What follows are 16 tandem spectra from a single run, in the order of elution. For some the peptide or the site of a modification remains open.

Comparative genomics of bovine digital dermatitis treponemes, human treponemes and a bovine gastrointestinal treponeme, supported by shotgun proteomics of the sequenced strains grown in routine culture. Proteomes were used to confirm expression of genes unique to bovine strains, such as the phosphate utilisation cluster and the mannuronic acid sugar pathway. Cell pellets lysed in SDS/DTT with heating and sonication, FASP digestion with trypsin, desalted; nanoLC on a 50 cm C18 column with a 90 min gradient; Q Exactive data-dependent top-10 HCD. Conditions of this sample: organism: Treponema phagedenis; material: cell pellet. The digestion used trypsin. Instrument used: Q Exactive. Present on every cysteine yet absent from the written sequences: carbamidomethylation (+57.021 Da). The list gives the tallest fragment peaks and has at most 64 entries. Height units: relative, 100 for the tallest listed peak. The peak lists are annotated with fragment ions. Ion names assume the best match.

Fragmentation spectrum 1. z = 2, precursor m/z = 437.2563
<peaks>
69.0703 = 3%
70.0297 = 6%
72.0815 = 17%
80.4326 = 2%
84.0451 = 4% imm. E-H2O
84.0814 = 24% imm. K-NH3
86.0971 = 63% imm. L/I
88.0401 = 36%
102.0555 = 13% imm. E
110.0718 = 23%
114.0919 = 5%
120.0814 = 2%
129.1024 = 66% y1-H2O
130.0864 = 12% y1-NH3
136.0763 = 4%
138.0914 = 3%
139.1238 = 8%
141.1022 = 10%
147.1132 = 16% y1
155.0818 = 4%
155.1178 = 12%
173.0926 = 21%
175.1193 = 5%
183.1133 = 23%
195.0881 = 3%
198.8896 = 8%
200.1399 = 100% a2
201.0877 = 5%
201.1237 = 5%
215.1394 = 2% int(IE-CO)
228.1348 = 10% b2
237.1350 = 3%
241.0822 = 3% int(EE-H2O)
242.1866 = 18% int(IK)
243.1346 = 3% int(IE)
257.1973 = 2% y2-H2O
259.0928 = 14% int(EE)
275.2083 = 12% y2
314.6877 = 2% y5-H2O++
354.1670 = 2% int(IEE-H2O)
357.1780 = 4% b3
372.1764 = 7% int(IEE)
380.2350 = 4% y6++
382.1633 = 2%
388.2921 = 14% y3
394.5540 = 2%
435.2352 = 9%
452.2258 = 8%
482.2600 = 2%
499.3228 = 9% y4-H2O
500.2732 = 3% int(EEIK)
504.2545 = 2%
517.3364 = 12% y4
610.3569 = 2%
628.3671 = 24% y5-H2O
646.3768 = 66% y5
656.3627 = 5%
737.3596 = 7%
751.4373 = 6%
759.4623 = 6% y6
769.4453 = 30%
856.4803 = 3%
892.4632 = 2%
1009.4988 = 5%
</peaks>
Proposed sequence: NIEEIKK
Estimated confidence: possible
Competing matches: NIEELKK, possible
Measured neutral mass: 872.498 Da

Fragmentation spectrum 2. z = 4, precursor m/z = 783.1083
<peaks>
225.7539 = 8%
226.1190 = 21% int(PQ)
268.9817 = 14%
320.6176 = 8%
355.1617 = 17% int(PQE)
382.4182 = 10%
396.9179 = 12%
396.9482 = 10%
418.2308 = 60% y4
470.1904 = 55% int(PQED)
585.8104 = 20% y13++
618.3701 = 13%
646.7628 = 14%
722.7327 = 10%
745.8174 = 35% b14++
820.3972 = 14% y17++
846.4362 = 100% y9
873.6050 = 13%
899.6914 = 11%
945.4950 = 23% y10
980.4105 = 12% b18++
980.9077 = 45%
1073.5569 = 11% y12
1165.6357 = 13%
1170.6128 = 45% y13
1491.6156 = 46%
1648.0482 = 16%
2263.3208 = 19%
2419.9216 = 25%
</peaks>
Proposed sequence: KPDSENEKSDSDSAPQEDPGAVGGDAKPSSK
Estimated confidence: possible
Measured neutral mass: 3128.404 Da

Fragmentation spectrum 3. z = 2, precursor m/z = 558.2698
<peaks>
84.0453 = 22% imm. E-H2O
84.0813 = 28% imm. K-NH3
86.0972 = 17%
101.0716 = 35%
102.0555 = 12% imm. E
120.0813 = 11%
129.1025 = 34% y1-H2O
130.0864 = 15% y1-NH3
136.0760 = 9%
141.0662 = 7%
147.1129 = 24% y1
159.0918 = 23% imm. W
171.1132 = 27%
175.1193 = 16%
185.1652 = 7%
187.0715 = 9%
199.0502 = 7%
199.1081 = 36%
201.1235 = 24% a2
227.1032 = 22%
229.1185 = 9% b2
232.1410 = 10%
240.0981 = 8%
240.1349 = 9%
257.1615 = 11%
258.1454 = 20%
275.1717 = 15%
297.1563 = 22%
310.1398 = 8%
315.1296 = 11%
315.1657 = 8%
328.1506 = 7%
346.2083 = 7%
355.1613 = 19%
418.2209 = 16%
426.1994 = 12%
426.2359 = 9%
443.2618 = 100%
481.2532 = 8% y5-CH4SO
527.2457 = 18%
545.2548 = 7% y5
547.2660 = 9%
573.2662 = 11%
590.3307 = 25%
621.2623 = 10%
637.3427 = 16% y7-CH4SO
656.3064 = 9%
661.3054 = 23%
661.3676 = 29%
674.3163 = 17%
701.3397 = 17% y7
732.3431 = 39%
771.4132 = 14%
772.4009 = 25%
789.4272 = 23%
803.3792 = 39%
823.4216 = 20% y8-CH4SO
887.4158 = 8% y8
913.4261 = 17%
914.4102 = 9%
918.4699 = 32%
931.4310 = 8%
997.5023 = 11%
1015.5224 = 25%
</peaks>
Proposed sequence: VEWGVGM[Oxidation]GHK
Estimated confidence: probable
Mods: oxidation on M7 | Monoisotopic mass: 1114.5230 Da | Measured neutral mass: 1114.525 Da
Looks chimeric with: TPEQAFPAQK (2+, m/z 558.79): 199.11 (b2) | 275.17 (y2) | 328.15 (b3) | 346.21 (y3) | 443.26 (y4) | 527.25 (b5) | 590.33 (y5) | 661.37 (y6) | 674.32 (b6) | 789.43 (y7) | 918.47 (y8) | 1015.52 (y9)

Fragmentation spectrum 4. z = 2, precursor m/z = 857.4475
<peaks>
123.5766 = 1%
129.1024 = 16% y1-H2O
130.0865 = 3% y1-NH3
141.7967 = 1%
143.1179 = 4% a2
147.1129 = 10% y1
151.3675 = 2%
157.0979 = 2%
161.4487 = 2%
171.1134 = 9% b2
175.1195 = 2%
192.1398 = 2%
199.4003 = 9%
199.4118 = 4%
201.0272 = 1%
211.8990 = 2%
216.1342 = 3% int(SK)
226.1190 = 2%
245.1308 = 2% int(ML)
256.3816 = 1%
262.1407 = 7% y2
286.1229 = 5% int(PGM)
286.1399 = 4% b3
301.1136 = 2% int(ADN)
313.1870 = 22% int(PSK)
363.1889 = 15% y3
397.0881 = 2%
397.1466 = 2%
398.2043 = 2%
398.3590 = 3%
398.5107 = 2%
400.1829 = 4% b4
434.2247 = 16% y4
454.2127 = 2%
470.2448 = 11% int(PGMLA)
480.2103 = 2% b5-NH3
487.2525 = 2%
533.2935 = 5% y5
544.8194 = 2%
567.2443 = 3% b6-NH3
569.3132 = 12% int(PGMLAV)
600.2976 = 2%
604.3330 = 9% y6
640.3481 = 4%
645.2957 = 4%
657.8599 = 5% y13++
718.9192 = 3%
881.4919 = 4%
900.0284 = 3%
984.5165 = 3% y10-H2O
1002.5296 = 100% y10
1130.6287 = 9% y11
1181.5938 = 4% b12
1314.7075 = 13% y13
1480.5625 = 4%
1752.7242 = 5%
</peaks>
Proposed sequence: VADNPSKPGMLAVATDK
Estimated confidence: confident
Mods: none | Monoisotopic mass: 1712.8767 Da | Measured neutral mass: 1712.880 Da

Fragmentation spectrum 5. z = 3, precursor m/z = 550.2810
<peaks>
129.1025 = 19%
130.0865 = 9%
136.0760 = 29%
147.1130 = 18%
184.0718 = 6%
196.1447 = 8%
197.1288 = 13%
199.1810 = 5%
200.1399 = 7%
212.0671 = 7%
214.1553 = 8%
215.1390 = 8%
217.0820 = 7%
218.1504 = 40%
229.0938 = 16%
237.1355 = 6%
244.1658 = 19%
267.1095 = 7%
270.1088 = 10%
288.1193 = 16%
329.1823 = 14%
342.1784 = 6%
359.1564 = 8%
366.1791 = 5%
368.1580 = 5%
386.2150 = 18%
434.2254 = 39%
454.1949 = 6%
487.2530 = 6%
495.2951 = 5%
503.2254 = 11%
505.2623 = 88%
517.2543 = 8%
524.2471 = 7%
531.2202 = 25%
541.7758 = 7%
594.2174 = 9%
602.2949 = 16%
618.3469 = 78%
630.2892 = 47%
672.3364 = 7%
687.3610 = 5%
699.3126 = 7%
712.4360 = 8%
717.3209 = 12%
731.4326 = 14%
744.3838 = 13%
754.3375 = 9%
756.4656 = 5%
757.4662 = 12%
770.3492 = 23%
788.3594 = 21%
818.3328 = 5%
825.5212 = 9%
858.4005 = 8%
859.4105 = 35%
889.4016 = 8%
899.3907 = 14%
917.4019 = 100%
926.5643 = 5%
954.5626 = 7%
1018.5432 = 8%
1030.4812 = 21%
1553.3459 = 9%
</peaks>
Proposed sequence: unassigned
Measured neutral mass: 1647.821 Da
Some peaks fit a peptide that may have been co-isolated: YTEHVSAEILASEAK (3+, m/z 549.95): 147.11 (y1) | 218.15 (y2) | 434.23 (y4) | 505.26 (y5) | 531.22 (b4) | 618.35 (y6) | 630.29 (b5) | 717.32 (b6) | 731.43 (y7) | 788.36 (b7) | 917.40 (b8) | 1018.54 (y10) | 1030.48 (b9)

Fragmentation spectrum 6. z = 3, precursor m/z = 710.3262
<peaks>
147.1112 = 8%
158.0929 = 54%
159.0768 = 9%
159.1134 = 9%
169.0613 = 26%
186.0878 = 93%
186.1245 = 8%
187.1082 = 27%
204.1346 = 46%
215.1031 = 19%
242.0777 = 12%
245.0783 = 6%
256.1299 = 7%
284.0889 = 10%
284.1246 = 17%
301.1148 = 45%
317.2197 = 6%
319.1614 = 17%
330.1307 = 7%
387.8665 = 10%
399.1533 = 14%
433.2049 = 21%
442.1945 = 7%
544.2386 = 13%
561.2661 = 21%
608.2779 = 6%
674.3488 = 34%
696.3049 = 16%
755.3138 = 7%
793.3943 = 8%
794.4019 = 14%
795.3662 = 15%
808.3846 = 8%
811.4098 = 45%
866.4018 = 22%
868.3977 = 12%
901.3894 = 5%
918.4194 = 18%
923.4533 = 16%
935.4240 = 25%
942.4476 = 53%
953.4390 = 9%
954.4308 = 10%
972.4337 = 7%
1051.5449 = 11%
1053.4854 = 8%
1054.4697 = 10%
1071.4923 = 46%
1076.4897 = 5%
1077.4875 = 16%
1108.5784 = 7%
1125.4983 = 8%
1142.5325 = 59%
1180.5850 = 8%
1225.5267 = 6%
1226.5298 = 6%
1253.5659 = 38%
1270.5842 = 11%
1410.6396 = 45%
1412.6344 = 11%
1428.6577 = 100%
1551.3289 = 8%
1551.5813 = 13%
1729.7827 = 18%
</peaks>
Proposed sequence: not identified
Measured neutral mass: 2127.957 Da
Some peaks fit a peptide that may have been co-isolated: GSDEVAHVASVSANNDEEIGK (3+, m/z 710.00): 147.11 (y1) | 204.13 (y2) | 317.22 (y3) | 795.37 (b8) | 866.40 (b9) | 918.42 (y8) | 953.44 (b10) | 1076.49 (y10)

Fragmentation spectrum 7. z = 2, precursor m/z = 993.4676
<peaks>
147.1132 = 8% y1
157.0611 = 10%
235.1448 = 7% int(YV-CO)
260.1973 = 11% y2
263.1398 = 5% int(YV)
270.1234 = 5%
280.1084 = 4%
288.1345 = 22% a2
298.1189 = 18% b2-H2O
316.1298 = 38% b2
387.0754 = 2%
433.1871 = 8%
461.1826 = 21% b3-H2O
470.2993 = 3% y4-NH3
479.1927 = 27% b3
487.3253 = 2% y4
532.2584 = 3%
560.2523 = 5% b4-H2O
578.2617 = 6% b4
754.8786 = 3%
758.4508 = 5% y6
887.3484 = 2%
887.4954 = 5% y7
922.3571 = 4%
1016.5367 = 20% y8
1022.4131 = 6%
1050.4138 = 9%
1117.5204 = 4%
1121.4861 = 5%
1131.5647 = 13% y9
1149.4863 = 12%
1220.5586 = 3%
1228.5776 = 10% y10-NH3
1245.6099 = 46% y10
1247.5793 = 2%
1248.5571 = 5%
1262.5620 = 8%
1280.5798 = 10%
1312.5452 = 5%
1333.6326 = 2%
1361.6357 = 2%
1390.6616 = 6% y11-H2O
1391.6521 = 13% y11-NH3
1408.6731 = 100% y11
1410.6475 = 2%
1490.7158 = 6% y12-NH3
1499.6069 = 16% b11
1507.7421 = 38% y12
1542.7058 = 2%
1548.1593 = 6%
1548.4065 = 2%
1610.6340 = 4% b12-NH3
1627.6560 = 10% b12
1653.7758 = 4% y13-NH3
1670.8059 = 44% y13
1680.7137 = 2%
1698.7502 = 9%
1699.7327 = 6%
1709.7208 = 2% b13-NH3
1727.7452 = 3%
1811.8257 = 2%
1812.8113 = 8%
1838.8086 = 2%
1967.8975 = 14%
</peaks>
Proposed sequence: EWYVYNDEERDQVLK
Estimated confidence: confident
Mods: none | Monoisotopic mass: 1984.9167 Da | From protein: DNA gyrase subunit B (gyrB, A0A0B7GWD5) | Measured neutral mass: 1984.921 Da

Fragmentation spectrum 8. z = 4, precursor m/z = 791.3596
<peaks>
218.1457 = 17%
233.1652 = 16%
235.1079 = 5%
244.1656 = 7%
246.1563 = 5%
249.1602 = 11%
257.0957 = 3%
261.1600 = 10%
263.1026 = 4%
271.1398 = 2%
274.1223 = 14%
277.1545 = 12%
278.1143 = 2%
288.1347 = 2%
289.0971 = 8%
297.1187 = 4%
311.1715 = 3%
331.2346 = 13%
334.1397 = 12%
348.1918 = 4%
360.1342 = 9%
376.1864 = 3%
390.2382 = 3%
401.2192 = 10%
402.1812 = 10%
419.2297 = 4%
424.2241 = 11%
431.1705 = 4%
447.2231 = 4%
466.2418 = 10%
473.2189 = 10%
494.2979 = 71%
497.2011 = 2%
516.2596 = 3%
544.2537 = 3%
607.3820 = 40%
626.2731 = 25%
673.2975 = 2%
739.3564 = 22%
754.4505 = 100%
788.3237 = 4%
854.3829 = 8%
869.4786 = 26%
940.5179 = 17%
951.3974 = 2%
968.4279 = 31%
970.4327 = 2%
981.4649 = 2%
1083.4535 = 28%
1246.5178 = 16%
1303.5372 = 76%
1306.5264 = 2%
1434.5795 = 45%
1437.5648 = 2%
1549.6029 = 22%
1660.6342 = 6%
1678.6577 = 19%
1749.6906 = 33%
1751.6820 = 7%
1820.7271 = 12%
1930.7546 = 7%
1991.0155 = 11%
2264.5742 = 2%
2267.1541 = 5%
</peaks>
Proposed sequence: unidentified
Measured neutral mass: 3161.409 Da

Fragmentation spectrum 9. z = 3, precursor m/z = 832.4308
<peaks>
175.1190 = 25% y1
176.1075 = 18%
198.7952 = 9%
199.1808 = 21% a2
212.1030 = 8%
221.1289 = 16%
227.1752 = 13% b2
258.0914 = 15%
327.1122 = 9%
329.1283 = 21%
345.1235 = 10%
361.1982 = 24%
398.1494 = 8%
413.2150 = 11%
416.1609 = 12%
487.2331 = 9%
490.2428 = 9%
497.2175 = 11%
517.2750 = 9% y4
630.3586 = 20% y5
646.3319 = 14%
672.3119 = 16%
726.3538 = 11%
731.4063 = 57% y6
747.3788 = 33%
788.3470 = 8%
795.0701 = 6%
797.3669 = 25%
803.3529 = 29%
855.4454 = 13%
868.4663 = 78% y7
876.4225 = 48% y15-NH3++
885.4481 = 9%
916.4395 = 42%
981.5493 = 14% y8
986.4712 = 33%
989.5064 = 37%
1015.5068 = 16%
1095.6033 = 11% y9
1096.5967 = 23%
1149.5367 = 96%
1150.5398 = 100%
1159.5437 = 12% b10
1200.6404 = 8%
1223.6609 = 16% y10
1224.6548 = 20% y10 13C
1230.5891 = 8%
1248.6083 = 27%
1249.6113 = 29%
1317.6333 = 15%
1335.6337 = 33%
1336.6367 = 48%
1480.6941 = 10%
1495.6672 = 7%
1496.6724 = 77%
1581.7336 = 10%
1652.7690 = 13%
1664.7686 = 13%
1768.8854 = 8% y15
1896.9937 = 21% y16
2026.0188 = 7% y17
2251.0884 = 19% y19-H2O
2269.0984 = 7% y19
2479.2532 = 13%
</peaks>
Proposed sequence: ILENEKTDSEIQNLHTLLNDR
Estimated confidence: confident
Mods: none | Monoisotopic mass: 2494.2663 Da | From protein: Aminotransferase class I/II-fold pyridoxal phosphate-dependent enzyme (FUT82_11420, A0A0B7GXY0) | Measured neutral mass: 2494.271 Da
Looks chimeric with: APCSVCIETGVEWR (2+, m/z 832.38): 329.13 (b3) | 361.20 (y2) | 416.16 (b4) | 490.24 (y3) | 646.33 (y5) | 747.38 (y6) | 788.35 (b7) | 989.51 (y8) | 1149.54 (y9) | 1248.61 (y10) | 1335.63 (y11) | 1495.67 (y12)

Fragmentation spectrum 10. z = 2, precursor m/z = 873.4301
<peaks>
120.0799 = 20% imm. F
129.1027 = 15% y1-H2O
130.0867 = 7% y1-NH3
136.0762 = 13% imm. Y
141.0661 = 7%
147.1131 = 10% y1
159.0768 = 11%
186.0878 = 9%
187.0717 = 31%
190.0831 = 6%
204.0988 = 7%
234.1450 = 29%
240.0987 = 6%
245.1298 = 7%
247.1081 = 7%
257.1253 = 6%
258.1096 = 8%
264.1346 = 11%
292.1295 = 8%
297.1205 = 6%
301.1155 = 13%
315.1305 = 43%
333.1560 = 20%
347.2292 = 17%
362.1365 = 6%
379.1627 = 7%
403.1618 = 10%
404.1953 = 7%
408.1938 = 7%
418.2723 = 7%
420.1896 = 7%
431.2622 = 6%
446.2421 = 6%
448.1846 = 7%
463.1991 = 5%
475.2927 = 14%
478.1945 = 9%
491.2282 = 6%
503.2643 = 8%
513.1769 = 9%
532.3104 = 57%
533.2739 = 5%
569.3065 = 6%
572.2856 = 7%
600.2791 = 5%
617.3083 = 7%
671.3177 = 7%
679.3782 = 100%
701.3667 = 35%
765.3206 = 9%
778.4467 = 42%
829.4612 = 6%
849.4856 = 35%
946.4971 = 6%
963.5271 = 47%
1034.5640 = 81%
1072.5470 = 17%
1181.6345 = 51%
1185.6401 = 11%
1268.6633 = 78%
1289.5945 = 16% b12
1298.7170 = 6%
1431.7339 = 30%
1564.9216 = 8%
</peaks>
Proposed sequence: KANSDKAEMSLNYFK
Estimated confidence: possible
Competing matches: M[Oxidation]NSKSSFSERDIISK picked at isotope +1, unlikely
Measured neutral mass: 1744.846 Da

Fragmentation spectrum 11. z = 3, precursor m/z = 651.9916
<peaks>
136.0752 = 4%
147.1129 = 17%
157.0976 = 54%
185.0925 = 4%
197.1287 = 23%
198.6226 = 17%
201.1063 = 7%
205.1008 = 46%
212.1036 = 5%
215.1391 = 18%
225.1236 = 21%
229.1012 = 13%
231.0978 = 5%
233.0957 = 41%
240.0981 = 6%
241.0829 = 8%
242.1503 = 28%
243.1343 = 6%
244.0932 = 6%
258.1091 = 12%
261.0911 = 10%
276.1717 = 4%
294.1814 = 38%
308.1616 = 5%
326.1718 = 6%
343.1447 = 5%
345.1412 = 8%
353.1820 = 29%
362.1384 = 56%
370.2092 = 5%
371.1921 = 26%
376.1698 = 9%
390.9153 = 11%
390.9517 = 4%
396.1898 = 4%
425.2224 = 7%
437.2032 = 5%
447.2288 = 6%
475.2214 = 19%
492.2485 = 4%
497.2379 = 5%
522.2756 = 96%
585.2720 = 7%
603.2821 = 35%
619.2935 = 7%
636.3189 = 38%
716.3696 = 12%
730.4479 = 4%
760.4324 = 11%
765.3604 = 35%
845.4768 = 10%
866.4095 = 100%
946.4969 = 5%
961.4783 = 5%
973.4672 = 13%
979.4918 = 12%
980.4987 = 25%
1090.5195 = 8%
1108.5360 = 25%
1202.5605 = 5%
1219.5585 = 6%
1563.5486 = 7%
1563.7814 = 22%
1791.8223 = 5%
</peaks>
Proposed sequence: not identified
Measured neutral mass: 1952.953 Da
Some peaks fit a peptide that may have been co-isolated: TMEIQLQELTENPMFK (3+, m/z 651.32): 147.11 (y1) | 233.10 (b2) | 294.18 (y2) | 362.14 (b3) | 425.22 (y3) | 475.22 (b4) | 522.28 (y4) | 603.28 (b5) | 636.32 (y5) | 716.37 (b6) | 765.36 (y6) | 866.41 (y7) | 973.47 (b8) | 979.49 (y8) | 1108.54 (y9)

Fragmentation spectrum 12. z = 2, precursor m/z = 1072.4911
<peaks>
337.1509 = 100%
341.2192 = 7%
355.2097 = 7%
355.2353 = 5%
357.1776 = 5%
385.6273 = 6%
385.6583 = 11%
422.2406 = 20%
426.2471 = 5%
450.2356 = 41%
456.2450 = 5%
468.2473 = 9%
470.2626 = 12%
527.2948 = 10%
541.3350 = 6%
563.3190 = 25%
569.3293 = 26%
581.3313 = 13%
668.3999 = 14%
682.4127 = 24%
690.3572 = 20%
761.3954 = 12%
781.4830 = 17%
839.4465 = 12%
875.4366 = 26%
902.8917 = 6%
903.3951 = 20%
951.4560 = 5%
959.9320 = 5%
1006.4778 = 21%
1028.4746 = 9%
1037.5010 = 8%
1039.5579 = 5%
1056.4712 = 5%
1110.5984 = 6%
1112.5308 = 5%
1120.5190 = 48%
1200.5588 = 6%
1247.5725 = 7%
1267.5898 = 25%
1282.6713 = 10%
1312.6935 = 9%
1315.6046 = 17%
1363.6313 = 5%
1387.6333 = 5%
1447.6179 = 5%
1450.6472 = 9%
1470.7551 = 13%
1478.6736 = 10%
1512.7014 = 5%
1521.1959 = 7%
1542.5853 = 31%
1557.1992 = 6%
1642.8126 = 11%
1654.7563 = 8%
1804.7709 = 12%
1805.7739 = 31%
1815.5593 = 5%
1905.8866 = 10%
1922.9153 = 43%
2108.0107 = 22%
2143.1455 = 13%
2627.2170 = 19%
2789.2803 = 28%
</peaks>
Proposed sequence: not identified
Measured neutral mass: 2142.968 Da

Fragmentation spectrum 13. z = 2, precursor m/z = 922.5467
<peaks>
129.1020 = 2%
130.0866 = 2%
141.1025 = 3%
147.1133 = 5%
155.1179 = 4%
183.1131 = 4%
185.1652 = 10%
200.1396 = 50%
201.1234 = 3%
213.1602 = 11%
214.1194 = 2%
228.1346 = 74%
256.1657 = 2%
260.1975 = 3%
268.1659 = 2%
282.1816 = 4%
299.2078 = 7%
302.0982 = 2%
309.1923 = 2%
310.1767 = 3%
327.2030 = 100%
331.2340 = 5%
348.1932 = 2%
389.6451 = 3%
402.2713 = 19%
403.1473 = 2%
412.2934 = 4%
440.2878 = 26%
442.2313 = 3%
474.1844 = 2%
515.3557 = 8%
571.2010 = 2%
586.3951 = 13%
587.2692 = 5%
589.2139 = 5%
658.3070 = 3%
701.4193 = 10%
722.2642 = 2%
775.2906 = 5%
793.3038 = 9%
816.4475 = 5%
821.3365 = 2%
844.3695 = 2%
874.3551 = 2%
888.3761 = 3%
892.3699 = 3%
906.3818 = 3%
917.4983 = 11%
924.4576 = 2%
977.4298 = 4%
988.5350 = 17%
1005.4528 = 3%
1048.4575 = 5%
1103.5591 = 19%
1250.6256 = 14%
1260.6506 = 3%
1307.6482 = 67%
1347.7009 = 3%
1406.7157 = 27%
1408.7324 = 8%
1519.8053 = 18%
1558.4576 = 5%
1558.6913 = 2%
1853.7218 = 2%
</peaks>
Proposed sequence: none found
Measured neutral mass: 1843.079 Da
Some peaks fit a peptide that may have been co-isolated: NIVIVGFDATDDAIAAIK (2+, m/z 923.50): 147.11 (y1) | 228.13 (b2) | 260.20 (y2) | 327.20 (b3) | 331.23 (y3) | 402.27 (y4) | 440.29 (b4) | 515.36 (y5) | 586.40 (y6) | 701.42 (y7) | 816.45 (y8) | 917.50 (y9) | 988.54 (y10) | 1103.56 (y11) | 1250.63 (y12) | 1307.65 (y13) | 1406.72 (y14) | 1519.81 (y15)

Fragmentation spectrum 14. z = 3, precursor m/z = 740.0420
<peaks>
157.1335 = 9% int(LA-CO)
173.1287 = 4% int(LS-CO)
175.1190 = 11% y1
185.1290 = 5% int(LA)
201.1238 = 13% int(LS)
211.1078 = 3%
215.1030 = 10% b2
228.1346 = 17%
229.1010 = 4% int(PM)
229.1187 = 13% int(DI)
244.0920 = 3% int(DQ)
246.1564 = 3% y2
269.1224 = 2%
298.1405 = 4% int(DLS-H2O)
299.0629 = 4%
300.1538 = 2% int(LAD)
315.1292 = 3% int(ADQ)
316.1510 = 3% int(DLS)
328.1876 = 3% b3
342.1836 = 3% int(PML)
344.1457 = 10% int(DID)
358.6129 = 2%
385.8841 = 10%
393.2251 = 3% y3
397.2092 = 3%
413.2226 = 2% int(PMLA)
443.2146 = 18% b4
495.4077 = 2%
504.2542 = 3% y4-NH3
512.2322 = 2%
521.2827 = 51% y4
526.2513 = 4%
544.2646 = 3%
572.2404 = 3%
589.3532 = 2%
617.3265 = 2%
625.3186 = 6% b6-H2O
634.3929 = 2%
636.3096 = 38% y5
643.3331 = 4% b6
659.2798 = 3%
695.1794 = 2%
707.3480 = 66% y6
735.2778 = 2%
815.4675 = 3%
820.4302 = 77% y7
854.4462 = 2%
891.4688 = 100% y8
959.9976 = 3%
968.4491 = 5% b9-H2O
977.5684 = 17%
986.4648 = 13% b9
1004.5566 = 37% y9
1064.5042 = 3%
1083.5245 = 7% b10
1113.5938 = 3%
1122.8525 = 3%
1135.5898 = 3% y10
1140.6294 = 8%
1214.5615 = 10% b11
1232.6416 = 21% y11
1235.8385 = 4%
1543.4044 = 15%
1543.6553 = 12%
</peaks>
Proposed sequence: VDIDLSIDDPMLALADQFAR
Estimated confidence: confident
Mods: none | Monoisotopic mass: 2217.0987 Da | From protein: (R)-2-hydroxyglutaryl-CoA dehydratase subunit beta (hgdB, A0A0B7GRP3) | Measured neutral mass: 2217.104 Da

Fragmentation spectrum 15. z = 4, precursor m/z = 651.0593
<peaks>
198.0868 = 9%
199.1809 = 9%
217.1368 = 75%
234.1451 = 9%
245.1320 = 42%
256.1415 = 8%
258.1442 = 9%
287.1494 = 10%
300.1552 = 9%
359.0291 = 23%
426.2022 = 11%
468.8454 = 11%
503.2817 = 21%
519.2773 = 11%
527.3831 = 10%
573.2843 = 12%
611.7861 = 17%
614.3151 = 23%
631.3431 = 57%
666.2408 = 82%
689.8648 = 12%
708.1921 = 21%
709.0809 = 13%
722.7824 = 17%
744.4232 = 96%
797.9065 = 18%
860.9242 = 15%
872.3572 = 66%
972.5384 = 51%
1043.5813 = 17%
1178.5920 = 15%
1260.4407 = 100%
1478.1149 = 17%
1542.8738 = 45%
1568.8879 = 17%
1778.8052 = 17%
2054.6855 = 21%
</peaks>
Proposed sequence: unassigned
Measured neutral mass: 2600.208 Da

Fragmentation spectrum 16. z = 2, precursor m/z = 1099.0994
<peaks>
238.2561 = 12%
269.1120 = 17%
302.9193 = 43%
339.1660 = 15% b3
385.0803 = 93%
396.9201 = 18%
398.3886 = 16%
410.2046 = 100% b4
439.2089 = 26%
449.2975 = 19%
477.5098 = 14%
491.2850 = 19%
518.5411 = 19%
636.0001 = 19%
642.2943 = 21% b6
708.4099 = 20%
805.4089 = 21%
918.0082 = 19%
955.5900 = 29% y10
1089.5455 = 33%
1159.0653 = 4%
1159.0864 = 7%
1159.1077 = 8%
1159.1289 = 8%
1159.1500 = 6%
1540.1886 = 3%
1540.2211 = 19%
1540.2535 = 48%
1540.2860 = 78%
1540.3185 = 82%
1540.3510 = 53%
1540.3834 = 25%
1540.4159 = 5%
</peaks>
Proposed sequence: [Gln->pyro-Glu]-QNLAMTGELSLTGQVLAIGGLK
Estimated confidence: possible
Measured neutral mass: 2196.184 Da